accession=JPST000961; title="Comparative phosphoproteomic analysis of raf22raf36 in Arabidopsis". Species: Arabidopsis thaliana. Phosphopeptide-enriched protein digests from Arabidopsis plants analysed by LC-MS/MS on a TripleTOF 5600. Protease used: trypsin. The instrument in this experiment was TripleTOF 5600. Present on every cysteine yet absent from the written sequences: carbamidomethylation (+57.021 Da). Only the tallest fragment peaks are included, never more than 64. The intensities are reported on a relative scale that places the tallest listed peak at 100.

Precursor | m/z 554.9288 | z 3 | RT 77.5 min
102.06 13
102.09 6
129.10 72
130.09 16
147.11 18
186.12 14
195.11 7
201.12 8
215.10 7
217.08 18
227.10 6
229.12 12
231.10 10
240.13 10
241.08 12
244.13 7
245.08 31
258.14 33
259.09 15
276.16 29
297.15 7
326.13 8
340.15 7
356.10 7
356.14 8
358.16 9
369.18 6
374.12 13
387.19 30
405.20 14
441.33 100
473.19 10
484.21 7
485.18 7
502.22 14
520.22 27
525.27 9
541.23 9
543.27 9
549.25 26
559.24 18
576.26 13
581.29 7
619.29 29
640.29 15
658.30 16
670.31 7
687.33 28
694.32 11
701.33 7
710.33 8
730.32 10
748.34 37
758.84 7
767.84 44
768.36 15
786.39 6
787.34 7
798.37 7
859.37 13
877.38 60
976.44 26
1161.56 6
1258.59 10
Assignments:
ion	m/z
y1+ +K	147.11
y2+ +E	276.16
y3+ +E	405.20
y4+ +D	520.22
y5+ +V	619.29
y6+ +E	748.34
y7+ +E	877.38
y8+ +V	976.44
y10+ +GK	1161.56
y10++	581.29
y12++ +EE	710.33
y13++ +D	767.84
b2+ +KD	244.13
b4+ +EE	502.22
b5+ +G	559.24
b6+ +K	687.33
b7+ +V	786.39
b11+	1258.59
b12++ +E	694.32
b13++ +E	758.84
y1-H2O+	129.10
y1-NH3+	130.09
y2-H2O+	258.14
y3-H2O+	387.19
y6-H2O+	730.32
y7-H2O+	859.37
y12-H2O++	701.33
b2-NH3+	227.10
b3-NH3+	356.14
b4-H2O+	484.21
b4-NH3+	485.18
b5-H2O+	541.23
b6-NH3+	670.31
precursor-NH3+++	549.25
int(GK)	186.12
int(VE-CO)	201.12
int(VD)	215.10
int(DE-CO)	217.08
int(VE)	229.12
int(EE-CO)	231.10
int(EE-H2O)	241.08
int(DE)	245.08
int(EE)	259.09
int(VEE)	358.16
int(DEE)	374.12
int(EEVD)	473.19
immonium E	102.06
Suggested sequence: KDEEGKVEEVDEEK
Est. probability: 0.99
Alternative assignments: n/a
PTMs: none | Error: +0.8 ppm | Cleavages seen: 12 of 13 | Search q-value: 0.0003 | Measured neutral mass: 1661.765 Da | Stretches of unproven order: none